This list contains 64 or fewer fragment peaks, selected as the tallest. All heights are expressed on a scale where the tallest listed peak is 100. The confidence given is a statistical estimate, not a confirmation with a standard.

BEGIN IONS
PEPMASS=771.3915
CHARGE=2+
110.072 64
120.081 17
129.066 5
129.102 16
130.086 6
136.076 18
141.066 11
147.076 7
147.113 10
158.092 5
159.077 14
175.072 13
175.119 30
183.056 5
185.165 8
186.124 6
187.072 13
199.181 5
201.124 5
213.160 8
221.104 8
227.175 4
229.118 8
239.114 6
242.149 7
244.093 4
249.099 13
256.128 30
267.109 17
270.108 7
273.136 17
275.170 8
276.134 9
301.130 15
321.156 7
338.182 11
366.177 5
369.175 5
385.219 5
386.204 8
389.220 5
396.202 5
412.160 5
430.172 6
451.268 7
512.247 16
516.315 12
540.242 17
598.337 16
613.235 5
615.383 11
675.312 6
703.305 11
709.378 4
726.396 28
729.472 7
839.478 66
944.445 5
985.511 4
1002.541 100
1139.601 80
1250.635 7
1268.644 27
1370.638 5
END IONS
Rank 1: SSVEHYLQFLYR
Match probability: 0.99
Modified residues: none; Mass error: +0.7 ppm; Explained intensity: 77%; Cleavages seen: 10 of 11; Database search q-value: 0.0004; Neutral mass: 1540.768 Da
Peak annotations:
175.119	y1
338.182	y2
451.268	y3
598.337	y4
726.396	y5
839.478	y6
1002.541	y7
1139.601	y8
1268.644	y9
175.072	b2
540.242	b5
703.305	b6
944.445	b8
158.092	y1-NH3
321.156	y2-NH3
985.511	y7-NH3
1250.635	y9-H2O
256.128	b3-H2O
147.076	a2
512.247	a5
675.312	a6
201.124	internal VE-CO
229.118	internal VE
239.114	internal EH-CO
242.149	internal LQ
249.099	internal EH-H2O
267.109	internal EH
273.136	internal HY-CO
276.134	internal QF
301.130	internal HY
366.177	internal VEH
389.220	internal LQF
412.160	internal EHY-H2O
430.172	internal EHY
110.072	imm. H
120.081	imm. F
136.076	imm. Y

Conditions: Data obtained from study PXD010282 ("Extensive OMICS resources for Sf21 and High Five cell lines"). Species listed for the study: Spodoptera frugiperda and Trichoplusia ni. Experimental condition: strain: Sf21; material: cells; extract: tryptic peptides, high pH reversed-phase prefractionated; method: MaxQuant Andromeda peak list, HCD FTMS. Digestion enzyme: trypsin. Fragment peaks have been charge-reduced to 1+ wherever their charge could be determined.